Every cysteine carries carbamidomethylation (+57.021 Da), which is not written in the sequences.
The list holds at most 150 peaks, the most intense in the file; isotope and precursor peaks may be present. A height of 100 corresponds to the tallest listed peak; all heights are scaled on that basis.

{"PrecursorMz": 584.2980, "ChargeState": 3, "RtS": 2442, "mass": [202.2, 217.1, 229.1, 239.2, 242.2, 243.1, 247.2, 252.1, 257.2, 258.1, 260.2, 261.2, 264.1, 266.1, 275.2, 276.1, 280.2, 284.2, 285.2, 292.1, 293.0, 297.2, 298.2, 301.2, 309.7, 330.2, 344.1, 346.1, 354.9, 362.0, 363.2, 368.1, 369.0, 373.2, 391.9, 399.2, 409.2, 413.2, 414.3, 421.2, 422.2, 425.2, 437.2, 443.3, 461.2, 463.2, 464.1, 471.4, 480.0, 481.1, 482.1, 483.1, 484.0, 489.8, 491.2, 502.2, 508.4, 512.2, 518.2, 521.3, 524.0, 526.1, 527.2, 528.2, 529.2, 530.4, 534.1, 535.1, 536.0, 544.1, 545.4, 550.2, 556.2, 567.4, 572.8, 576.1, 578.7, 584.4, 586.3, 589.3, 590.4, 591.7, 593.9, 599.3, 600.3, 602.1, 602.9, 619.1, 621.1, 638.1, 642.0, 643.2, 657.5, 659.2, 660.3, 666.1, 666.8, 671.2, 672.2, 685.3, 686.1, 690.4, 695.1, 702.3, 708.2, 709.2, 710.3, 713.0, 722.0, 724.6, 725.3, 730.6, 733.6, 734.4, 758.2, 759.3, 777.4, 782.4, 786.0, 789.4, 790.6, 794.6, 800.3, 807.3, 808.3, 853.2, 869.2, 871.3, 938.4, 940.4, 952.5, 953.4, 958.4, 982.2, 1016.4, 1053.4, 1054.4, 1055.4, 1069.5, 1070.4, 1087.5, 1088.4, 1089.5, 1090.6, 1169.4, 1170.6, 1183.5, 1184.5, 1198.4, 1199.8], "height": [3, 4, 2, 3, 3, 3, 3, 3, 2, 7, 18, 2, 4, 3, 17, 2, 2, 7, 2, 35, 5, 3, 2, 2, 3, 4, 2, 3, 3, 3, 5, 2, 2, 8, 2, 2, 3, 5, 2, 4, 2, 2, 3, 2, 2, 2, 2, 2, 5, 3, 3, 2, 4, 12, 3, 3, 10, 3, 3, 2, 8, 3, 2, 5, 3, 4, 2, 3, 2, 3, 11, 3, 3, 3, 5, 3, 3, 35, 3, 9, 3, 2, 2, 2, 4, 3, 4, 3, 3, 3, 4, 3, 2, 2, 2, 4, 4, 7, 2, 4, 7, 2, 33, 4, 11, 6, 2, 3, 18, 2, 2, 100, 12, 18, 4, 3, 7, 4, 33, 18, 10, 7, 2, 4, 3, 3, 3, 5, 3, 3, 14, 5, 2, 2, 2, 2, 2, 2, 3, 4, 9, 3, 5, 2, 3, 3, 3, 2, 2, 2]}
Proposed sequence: YQAGGANHYSISELLK, probability 0.99
Modifications: none; Elemental formula: C78H119N21O25; Error: +2.0 ppm; Intensity explained: 34%; Bond coverage: 10 of 15; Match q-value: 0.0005; Order taken from the database: Y1-Q2, G4-N7, L15-K16
Explained peaks: 730.6 -> y14 2+ | 292.1 -> b2 | 695.1 -> y13 2+ | 789.4 -> y7 | 260.2 -> y2 | 952.5 -> y8 | 545.4 -> y9 2+ | 589.3 -> y5 | 524.0 -> y15-H2O 3+ | 373.2 -> y3 | 363.2 -> b3 | 953.4 -> y8 iso1 | 1089.5 -> y9 | 264.1 -> a2 | 702.3 -> y6 | 502.2 -> y4 | 590.4 -> y5 iso1 | 1090.6 -> y9 iso1

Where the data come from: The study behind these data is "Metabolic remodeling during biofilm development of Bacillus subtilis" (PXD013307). The biological source of the sample is Bacillus subtilis subsp. subtilis NCIB 3610 = ATCC 6051 = DSM 10. Sample conditions: strain: NCIB 3610; material: pellicle biofilm cells; time: 32 h. For digestion, trypsin was used. The peptide ions were fragmented by HCD. Low-resolution MS/MS; allow 0.5 m/z on fragment masses.